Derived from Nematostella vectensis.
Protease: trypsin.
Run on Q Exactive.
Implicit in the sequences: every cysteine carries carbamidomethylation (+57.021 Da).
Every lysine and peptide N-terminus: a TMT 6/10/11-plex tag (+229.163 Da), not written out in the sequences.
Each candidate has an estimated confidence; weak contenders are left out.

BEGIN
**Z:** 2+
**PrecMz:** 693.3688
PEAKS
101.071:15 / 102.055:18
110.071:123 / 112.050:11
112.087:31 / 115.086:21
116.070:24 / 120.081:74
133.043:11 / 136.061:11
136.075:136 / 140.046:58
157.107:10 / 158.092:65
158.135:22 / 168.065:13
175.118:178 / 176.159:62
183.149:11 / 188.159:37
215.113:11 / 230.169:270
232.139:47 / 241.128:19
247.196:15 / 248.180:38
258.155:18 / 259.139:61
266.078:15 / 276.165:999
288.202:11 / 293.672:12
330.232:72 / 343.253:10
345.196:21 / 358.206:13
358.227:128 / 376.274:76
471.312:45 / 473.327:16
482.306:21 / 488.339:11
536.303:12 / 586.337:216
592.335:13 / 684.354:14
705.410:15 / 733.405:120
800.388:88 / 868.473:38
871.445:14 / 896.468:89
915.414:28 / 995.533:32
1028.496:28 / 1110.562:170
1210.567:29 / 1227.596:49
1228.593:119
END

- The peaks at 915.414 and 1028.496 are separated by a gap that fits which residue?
  They sit 113.082 apart, and that matches leucine or isoleucine (L/I) (residue mass 113.084).

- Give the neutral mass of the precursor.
  1384.723 Da, i.e. (m/z − 1.00728) × 2.

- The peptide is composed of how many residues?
  Length: 9 residues.

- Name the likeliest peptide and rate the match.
  QLDFYVDTR
Probability correct: 99%

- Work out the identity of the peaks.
  101.071: imm(Q)
112.087: imm(R-NH3)
120.081: imm(F)
136.075: imm(Y)
157.107: y1-H2O
158.092: y1-NH3
175.118: y1
230.169: whole tag
258.155: y2-H2O
259.139: y2-NH3
276.165: y2
330.232: a1
358.227: b1
471.312: b2
586.337: b3
684.354: precursor-H2O++
705.410: a4
733.405: b4
800.388: y6
868.473: a5
896.468: b5
915.414: y7
995.533: b6
1028.496: y8
1110.562: b7

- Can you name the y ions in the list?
  y1, y2, y6, y7 and y8.